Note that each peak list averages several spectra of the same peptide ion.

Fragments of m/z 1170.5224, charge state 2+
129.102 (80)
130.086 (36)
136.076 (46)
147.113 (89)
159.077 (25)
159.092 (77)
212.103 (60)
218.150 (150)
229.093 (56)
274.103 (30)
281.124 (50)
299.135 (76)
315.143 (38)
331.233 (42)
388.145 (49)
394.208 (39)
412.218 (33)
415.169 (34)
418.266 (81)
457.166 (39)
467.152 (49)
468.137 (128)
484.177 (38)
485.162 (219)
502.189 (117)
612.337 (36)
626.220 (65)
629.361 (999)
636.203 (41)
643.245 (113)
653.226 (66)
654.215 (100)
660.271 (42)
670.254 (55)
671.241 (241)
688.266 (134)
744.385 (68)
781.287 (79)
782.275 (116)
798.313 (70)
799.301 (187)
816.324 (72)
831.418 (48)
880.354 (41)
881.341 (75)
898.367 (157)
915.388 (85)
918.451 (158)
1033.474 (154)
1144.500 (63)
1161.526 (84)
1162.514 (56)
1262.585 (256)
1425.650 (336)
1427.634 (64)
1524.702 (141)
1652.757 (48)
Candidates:
#1 TGDNNWQVYTQDSSDPNSIAK (99%)
Modified residues: none
Protein: Flagellar hook protein FlgE (flgE, P75937)
Order not fixed by the main ion series: T1-G2, P16-N17
Annotated peaks: 629.361 = y6, 1425.650 = y13, 1262.585 = y12, 671.241 = b6-NH3, 485.162 = b5-NH3, 799.301 = b7-NH3, 918.451 = y9, 898.367 = b8-NH3, 1033.474 = y10, 218.150 = y2, 1524.702 = y14, 688.266 = b6, 502.189 = b5, 147.113 = y1, 915.388 = b8, 1161.526 = y11, 418.266 = y4, 129.102 = y1-H2O, 159.092 = Imm-W, 299.135 = PNS internal, 816.324 = b7, 798.313 = b7-H2O, 744.385 = y7, 1144.500 = y11-NH3, 212.103 = PN internal, 1162.514 = y11 M+1, 229.093 = NN internal, 670.254 = b6-H2O, 281.124 = PNS-H2O internal, 388.145 = b4, 831.418 = y8, 1652.757 = y15, 136.076 = Imm-Y, 331.233 = y3, 660.271 = a6, 315.143 = WQ internal, 484.177 = b5-H2O, 612.337 = y6-NH3, 130.086 = y1-NH3, 415.169 = NNW internal, 412.218 = PNSI internal, 274.103 = b3, 159.077 = b2

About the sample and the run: Sample organism: Escherichia coli. The technique used to fragment the peptides was HCD.